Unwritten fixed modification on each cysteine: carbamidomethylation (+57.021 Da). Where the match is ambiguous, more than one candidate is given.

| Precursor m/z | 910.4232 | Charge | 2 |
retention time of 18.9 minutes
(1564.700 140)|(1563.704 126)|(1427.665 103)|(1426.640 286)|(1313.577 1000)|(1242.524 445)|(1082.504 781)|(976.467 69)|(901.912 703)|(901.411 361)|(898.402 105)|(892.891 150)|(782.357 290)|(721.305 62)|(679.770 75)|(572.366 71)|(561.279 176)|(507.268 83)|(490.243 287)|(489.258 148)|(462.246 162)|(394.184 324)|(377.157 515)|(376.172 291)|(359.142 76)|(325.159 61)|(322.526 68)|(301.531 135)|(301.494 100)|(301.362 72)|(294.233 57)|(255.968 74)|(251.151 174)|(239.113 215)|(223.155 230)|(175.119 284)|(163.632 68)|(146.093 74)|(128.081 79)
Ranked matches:
* QQHIACPSCGTYNKR [highly likely, 90%]
Precursor error: +3.6 ppm; Matched intensity: 81%; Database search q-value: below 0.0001; Taxon: Streptomyces peucetius; Measured neutral mass: 1818.832 Da; Order taken from the database: P7-K14
Labelled peaks:
- 175.119: y1+
- 1082.504: y9+
- 1242.524: y10+
- 1313.577: y11+
- 1426.640: y12+
- 1563.704: y13+
- 782.357: y13++
- 394.184: b3+
- 507.268: b4+
- 239.113: b2-H2O+
- 376.172: b3-H2O+
- 377.157: b3-NH3+
- 489.258: b4-H2O+
- 490.243: b4-NH3+
- 561.279: b5-NH3+
- 721.305: b6-NH3+
- 901.411: prec-H2O++
- 901.912: prec-NH3++
- 223.155: internal-HI-CO
- 251.151: internal-HI
- 1564.700: y13+ M+1

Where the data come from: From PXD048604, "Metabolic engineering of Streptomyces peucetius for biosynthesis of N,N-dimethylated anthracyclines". The sample was obtained from Streptomyces peucetius subsp. caesius. Cleaved with trypsin. Acquired on Q Exactive HF with HCD.